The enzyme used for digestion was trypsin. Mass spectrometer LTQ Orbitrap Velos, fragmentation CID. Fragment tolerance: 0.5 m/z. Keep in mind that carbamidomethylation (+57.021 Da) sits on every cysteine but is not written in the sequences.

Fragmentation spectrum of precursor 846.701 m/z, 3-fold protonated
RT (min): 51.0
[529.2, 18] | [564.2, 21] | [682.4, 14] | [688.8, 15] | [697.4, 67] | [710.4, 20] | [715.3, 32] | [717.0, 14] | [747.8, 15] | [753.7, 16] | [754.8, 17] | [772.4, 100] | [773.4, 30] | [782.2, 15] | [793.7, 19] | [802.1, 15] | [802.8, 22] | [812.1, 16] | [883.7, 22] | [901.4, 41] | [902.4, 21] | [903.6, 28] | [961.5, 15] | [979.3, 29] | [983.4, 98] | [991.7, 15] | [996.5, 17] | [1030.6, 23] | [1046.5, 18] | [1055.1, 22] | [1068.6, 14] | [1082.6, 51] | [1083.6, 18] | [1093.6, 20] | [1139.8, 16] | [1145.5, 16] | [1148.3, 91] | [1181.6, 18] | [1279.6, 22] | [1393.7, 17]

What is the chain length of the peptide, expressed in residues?
Residues: 24.

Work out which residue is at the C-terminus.
The residue is lysine (K).

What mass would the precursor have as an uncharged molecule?
Using (m/z − 1.00728) × 3, the mass is 2537.081 Da.

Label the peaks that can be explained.
- 772.4: y8
- 1148.3: b22^2
- 697.4: b13^2
- 901.4: y9
- 715.3: y7
- 773.4: y8+i
- 1030.6: y10
- 1279.6: b12
- 1055.1: b20^2
- 564.2: b5
- 902.4: y9+i
- 1093.6: b10
- 529.2: y5
- 996.5: b19-18^2
- 1393.7: b13
- 754.8: b14^2
- 1145.5: y11
- 961.5: b9-18

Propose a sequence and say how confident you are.
EHALLGDNENGENDEEGGEVADPK - 99%

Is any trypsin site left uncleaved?
Missed sites: 0.

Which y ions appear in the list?
y5, y7, y8, y9, y10 and y11.

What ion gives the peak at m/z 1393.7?
m/z 1393.7 is b13: the first 13 residues (EHALLGDNENGEN), charge 1+.